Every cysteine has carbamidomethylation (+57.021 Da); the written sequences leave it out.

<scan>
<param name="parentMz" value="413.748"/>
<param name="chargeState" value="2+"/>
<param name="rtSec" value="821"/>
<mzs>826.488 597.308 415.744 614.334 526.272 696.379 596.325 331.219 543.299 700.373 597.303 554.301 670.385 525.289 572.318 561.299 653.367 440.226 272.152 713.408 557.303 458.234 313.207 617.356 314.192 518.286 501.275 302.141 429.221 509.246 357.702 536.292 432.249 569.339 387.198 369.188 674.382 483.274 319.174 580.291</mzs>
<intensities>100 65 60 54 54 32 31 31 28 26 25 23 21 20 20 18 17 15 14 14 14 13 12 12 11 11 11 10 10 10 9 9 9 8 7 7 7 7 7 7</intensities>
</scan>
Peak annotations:
* 331.219 = y2
* 543.299 = y4
* 272.152 = y4²⁺
* 614.334 = y5
* 713.408 = y6
* 313.207 = y2-H2O
* 314.192 = y2-NH3
* 429.221 = y3-NH3
* 525.289 = y4-H2O
* 526.272 = y4-NH3
* 596.325 = y5-H2O
* 597.308 = y5-NH3
* 696.379 = y6-NH3
* 826.488 = p
* 369.188 = int(PDR)
* 440.226 = int(APDR)
Ranking:
* LVAPDRR (prob. 98%)
Modified residues: none | Elemental formula: C35H63N13O10 | Calculated monoisotopic mass: 825.4821 Da | Matched intensity: 58% | Bonds covered: 4 of 6 | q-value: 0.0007 | Species: Caulobacter vibrioides | Neutral mass: 825.481 Da

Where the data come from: Sampled organism(s): Caulobacter vibrioides NA1000. Conditions of this sample: strain: NA1000; material: whole cells. Protein digestion was performed with trypsin. Mass spectrometer used: timsTOF Pro.